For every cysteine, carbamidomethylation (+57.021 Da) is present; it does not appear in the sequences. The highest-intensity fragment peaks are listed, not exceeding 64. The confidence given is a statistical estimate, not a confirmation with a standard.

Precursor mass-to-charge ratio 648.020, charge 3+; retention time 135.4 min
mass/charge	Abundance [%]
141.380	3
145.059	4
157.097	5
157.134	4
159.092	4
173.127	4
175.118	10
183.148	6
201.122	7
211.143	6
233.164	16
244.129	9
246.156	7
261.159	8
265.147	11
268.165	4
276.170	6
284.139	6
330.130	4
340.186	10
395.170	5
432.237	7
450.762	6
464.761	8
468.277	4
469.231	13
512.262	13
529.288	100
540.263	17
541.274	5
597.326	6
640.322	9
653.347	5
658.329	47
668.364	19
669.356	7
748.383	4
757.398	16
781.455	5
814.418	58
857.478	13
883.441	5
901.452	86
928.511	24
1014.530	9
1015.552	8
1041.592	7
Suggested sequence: LFKPLEEALSGVEPWAR
Confidence: 99%
Modified residues: none; Molecular formula: C91H140N22O25; Matched intensity: 88%; Bond coverage: 11 of 16; Observed mass: 1941.038 Da; Order taken from the database: L1-F2, K3-E7
Annotation: 145.059 internal SG | 157.097 internal GV | 159.092 Imm-W | 173.127 internal LS-CO | 175.118 y(1) | 183.148 internal PL-CO | 201.122 internal LS | 211.143 internal PL | 233.164 a(2) | 244.129 internal SGV | 246.156 y(2) | 261.159 b(2) | 265.147 y(4)++ | 276.170 internal FK | 284.139 internal PW | 330.130 internal EEA | 340.186 internal PLE | 432.237 y(3) | 464.761 b(8)++ | 468.277 internal KPLE | 469.231 internal PLEE | 512.262 y(4)-NH3 | 529.288 y(4) | 540.263 internal PLEEA | 640.322 y(5)-H2O | 653.347 internal PLEEAL | 658.329 y(5) | 757.398 y(6) | 814.418 y(7) | 857.478 b(7) | 883.441 y(8)-H2O | 901.452 y(8) | 928.511 b(8) | 1014.530 y(9) | 1041.592 b(9)

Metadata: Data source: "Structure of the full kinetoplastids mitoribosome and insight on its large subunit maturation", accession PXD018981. Species in the dataset: Leishmania tarentolae and Trypanosoma cruzi cruzi. Cryo-EM study of mitoribosomes purified from the kinetoplastid parasites Leishmania tarentolae and Trypanosoma cruzi. Proteomics of the purified mitoribosome samples identifies their protein composition. The two species are analysed separately, without a treatment comparison. For digestion, trypsin was used. Note that the instrument was Q Exactive.